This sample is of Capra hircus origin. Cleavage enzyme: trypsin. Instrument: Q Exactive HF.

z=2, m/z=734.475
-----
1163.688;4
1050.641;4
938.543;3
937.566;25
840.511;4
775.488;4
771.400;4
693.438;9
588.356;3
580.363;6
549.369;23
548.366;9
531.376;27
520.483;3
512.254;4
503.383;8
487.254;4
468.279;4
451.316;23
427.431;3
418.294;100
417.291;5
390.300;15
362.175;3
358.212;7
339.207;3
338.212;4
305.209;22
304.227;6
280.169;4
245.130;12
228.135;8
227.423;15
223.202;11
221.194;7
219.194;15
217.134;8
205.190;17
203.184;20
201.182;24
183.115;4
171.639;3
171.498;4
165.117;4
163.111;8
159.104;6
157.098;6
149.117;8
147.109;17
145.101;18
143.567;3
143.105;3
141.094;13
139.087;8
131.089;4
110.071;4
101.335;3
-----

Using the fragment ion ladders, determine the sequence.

The 2+ precursor ion, m/z 734.475, has neutral mass 1466.935 Da.

Starting from water plus a proton (19.018), the y series reads from the C-terminus:
y1 451.316: +432.298 = K(+304.21)
y2 580.363: +129.047 = E
y3 693.438: +113.075 = L/I
y4 840.511: +147.073 = F
y5 937.566: +97.055 = P
y6 1050.641: +113.075 = L/I
How far from the last y ion to MH+? 417.30 = L/I with the terminal +304.21

Beginning at a proton (1.007), read the b ions from the N-terminus:
b1 418.294: +417.287 = L/I with the terminal +304.21
b2 531.376: +113.082 = L/I
b4 775.488: +244.112 = possibly F + P, or L/I + M
Interval from the last b ion to the full peptide (MH+ less H2O): 674.44 = unidentified residues

Record: peptide [iTRAQ8plex]-LIPFLEK[iTRAQ8plex], matched; mass 1466.932 Da, calculated. The mass differences alone cannot distinguish L from I.

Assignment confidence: secure, 99%
Explained peaks: 451.316: y(1) | 580.363: y(2) | 693.438: y(3) | 840.511: y(4) | 937.566: y(5) | 1050.641: y(6) | 418.294: b(1) | 531.376: b(2) | 775.488: b(4) | 390.300: a(1) | 503.383: a(2) | 358.212: internal IPF | 487.254: internal PFLE | 305.209: cleaved tag